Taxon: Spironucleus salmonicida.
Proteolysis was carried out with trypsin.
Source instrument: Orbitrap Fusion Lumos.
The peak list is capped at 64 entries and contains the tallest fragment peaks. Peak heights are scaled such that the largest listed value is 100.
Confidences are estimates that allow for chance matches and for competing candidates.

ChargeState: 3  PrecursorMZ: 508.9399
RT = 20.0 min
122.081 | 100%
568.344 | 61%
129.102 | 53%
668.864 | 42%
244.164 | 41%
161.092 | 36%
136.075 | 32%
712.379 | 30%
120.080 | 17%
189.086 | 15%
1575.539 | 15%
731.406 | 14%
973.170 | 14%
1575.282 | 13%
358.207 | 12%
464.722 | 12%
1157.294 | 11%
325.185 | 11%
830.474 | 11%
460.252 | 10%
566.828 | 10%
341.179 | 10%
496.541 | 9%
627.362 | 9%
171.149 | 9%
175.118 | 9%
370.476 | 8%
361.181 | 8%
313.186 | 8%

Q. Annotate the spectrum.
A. 244.16 (y2), 358.21 (y3), 568.34 (y5), 731.41 (y6), 830.47 (y7), 668.86 (y12++), 712.38 (y13++), 189.09 (b2), 129.10 (y1-H2O), 341.18 (y3-NH3), 161.09 (a2), 325.19 (internal PIN), 136.08 (Y immonium)

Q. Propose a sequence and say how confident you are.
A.
1. TSGYTGKVYPINPK - 99%

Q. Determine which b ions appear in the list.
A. b2.